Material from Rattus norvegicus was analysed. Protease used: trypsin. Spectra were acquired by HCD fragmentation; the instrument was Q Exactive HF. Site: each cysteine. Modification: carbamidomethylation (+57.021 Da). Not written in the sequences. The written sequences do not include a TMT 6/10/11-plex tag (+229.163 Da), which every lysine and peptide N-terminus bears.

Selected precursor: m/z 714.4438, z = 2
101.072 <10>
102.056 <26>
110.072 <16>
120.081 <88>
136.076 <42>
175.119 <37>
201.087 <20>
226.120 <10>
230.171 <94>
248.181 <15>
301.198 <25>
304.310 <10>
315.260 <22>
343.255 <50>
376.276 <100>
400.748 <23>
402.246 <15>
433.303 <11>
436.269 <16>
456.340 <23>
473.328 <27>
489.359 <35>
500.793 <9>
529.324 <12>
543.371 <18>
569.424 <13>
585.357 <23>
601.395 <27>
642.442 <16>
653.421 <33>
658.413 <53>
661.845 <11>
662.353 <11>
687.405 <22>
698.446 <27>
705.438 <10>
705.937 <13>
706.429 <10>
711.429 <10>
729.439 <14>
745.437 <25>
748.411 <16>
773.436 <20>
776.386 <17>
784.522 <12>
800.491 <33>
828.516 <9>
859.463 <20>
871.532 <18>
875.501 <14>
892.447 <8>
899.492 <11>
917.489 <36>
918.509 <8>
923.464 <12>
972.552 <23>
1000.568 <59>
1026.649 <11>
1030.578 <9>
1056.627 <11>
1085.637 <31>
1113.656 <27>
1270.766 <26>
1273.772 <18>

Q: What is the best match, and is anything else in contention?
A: LLLNTLENLR
Conf.: confident, 99%
Close rivals: none found

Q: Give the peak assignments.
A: 175.119 is y1, 402.246 is y3, 859.463 is y7, 972.552 is y8, 1085.637 is y9, 343.255 is b1, 456.340 is b2, 569.424 is b3, 784.522 is b5, 1026.649 is b7, 315.260 is a1, 705.438 is parent-H2O++, 705.937 is parent-NH3++, 102.056 is E immonium, 230.171 is cleaved tag

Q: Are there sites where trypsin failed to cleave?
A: None present.

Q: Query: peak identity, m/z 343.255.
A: Assignment for m/z 343.255: b1, i.e. the first residue (L), charge 1+.

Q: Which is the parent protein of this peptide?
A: Importin 7 (Predicted), isoform CRA_c (Ipo7, A6I801), residues 796 to 805 (not unique: other genes encoding it, 1).

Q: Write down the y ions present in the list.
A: y1, y3, y7, y8 and y9.